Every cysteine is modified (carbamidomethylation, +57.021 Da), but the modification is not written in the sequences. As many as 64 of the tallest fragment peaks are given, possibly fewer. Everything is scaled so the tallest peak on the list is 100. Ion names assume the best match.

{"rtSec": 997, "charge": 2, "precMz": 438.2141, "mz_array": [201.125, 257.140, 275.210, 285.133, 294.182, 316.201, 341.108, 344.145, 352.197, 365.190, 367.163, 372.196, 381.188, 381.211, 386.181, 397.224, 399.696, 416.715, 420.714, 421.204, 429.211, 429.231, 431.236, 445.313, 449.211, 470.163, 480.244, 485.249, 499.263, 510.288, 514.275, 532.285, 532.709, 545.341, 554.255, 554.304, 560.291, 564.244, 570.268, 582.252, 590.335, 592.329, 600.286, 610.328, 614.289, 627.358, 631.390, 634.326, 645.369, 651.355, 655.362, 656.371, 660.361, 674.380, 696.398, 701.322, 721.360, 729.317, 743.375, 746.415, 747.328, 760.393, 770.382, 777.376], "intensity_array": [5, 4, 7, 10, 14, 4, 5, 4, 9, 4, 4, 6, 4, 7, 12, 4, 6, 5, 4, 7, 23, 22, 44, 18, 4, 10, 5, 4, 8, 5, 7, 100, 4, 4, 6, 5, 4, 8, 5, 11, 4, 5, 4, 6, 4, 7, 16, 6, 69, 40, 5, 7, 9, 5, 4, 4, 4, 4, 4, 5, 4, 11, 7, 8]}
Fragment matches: 257.140 internal HF-CO; 285.133 internal HF; 294.182 y(2); 344.145 b(3); 352.197 internal LTH; 372.196 y(6)-NH3 2+; 386.181 internal THF; 429.211 parent-H2O 2+; 431.236 y(3); 499.263 internal LTHF; 514.275 y(4)-H2O; 532.285 y(4); 554.255 a(5); 564.244 b(5)-H2O; 582.252 b(5); 627.358 y(5)-H2O; 645.369 y(5); 701.322 a(6); 729.317 b(6); 743.375 y(6)-NH3; 760.393 y(6)
Assignment: DDLTHFK
Confidence: 99%
Modifications: none; Molecular formula: C39H58N10O13; Monoisotopic mass: 874.4185 Da; Cleavages seen: 6 of 6; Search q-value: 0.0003; Measured neutral mass: 874.414 Da; Residues whose order the peaks leave open: none

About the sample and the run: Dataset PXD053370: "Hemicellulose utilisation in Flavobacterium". This sample is of Flavobacterium sp. F52 origin. The sample: strain: DSM2064 (UW101); material: whole cells; medium: minimal A medium with xyloglucan. Digestion enzyme: trypsin. The mass spectrometer was Orbitrap Fusion.